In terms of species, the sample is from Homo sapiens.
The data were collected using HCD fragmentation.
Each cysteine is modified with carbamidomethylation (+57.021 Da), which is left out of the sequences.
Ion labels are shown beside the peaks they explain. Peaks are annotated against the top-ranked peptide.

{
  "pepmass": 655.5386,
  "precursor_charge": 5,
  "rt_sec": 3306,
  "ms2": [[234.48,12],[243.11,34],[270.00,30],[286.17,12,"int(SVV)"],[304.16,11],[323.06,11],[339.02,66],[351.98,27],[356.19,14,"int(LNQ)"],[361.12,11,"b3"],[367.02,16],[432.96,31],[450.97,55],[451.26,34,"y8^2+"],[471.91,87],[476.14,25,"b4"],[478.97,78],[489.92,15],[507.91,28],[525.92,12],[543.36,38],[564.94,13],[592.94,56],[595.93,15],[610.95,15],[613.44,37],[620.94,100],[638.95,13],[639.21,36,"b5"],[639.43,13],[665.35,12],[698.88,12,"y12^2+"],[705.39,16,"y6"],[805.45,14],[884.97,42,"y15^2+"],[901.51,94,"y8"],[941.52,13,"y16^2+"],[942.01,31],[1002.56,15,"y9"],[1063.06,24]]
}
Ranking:
- CAEDYLSVVLNQLCVLHEKTPVSDRVTK - 90%
Mods: only the fixed ones | Formula: C141H233N39O46S2 | Calculated mass: 3272.6533 Da | Precursor mass error: +1.0 ppm | Taxon: Homo sapiens | Neutral mass: 3272.657 Da | Residues the ladder does not order: C1-E3, L6-Q12, C14-L16, H17-K19, P21-V22, S23-K28